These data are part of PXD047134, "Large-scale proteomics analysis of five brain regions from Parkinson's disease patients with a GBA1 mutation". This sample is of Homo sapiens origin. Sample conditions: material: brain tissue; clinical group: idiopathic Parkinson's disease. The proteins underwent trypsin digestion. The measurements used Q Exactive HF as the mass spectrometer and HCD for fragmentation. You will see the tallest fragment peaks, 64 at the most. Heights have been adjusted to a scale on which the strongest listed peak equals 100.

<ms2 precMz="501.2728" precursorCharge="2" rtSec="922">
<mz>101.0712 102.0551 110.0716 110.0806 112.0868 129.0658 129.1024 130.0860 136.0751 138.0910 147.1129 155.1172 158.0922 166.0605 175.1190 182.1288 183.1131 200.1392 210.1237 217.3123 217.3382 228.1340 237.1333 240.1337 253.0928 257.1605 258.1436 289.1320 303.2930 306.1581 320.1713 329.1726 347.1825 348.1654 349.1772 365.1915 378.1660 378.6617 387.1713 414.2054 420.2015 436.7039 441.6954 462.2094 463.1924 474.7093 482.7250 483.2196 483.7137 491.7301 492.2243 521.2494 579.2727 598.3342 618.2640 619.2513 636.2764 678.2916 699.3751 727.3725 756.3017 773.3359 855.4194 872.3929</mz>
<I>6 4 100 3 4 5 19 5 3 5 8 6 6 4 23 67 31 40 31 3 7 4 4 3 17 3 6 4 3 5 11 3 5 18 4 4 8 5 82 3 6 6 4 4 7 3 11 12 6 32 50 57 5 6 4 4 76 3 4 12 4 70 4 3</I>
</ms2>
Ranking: {"RQEIAEQK": "90%"}
Precursor error: +0.9 ppm; Bonds covered: 4 of 7; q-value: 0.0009; Observed mass: 1000.531 Da; Order not shown by the fragments: R1-E3, I4-A5
Annotated peaks: y1 147.1129, b3 414.2054, b5 598.3342, b6 727.3725, b7 855.4194, y1-H2O 129.1024, y1-NH3 130.0860, y2-H2O 257.1605, y2-NH3 258.1436, y6-H2O 699.3751, imm Q 101.0712, imm E 102.0551, imm R-NH3 112.0868